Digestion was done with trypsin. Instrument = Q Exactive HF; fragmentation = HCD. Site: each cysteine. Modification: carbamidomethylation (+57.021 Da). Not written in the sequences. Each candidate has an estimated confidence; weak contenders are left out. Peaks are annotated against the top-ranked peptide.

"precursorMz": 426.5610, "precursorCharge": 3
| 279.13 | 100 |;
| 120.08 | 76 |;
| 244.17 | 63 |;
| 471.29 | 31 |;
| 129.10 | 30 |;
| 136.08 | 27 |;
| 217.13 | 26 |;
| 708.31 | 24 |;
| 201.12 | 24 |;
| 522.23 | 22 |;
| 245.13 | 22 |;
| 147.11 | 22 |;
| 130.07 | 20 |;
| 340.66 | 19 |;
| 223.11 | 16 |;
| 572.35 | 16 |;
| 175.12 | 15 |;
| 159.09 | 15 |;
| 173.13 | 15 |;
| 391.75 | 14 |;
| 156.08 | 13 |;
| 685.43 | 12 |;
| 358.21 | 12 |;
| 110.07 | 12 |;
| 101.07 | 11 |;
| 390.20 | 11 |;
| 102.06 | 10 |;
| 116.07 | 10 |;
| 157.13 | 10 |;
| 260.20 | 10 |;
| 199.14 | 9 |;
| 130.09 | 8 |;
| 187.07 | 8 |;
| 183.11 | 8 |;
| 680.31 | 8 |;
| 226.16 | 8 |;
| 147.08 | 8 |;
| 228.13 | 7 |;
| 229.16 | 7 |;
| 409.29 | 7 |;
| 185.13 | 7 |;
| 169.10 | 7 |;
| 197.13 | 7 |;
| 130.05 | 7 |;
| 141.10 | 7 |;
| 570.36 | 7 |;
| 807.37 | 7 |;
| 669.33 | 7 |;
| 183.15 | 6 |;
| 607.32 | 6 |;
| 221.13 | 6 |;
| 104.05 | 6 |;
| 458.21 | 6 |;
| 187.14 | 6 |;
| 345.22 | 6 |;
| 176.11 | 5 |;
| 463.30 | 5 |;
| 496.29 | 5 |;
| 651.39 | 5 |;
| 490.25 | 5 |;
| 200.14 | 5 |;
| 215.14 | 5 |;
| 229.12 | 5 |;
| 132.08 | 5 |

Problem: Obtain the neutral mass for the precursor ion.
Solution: 1276.661 Da, i.e. (m/z − 1.00728) × 3.

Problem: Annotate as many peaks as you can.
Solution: {"147.11": "y1 +K", "244.17": "y2 +P", "358.21": "y3 +N", "471.29": "y4 +L", "570.36": "y5 +V", "522.23": "b4", "708.31": "b5 +W", "807.37": "b6 +V", "129.10": "y1-18", "130.09": "y1-17", "226.16": "y2-18", "223.11": "a2", "680.31": "a5", "458.21": "int RDW", "136.08": "Imm-Y", "159.09": "Imm-W"}

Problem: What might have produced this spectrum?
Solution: SYRDWVLNPK
Posterior probability: 99%

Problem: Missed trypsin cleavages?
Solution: 1: after R3.

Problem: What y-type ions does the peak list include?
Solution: y1, y2, y3, y4 and y5.

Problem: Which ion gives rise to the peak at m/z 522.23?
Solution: For m/z 522.23, the assignment is b4: the first 4 residues (SYRD), charge 1+.

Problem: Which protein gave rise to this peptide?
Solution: Tetraspanin (LOC116307442, A0A6P8J6P9, Actinia tenebrosa), residues 151 to 160.